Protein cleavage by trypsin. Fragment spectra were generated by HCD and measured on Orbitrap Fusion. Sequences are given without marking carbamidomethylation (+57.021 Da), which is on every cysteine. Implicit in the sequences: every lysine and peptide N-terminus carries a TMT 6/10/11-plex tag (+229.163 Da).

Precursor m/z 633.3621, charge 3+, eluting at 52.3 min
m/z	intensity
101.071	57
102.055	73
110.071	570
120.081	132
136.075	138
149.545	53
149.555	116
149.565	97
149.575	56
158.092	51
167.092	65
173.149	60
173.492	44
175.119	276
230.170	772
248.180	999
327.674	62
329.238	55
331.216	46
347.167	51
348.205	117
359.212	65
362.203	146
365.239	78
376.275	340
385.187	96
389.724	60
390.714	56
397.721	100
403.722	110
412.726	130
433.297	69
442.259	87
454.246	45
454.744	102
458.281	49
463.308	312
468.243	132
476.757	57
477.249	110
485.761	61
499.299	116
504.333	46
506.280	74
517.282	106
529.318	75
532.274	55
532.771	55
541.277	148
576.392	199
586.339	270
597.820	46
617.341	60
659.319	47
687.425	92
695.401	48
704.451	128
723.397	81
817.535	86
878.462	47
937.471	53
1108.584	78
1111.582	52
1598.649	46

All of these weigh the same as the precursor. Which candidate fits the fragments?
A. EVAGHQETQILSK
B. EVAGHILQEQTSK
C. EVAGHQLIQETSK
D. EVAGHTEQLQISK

The answer is D, EVAGHTEQLQISK.

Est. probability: 0.99
Explained peaks: 101.07 -> immonium Q, 102.06 -> immonium E, 110.07 -> immonium H, 230.17 -> whole tag, 331.22 -> a1+, 359.21 -> b1+, 362.20 -> b5++, 376.28 -> y1+, 403.72 -> b6-H2O++, 412.73 -> b6++, 458.28 -> b2+, 463.31 -> y2+, 468.24 -> b7-H2O++, 477.25 -> b7++, 529.32 -> b3+, 532.27 -> b8-H2O++, 532.77 -> b8-H2O++ iso1, 541.28 -> b8++, 576.39 -> y3+, 586.34 -> b4+, 597.82 -> b9++, 687.43 -> y4-NH3+, 695.40 -> a5+, 704.45 -> y4+, 723.40 -> b5+, 817.54 -> y5+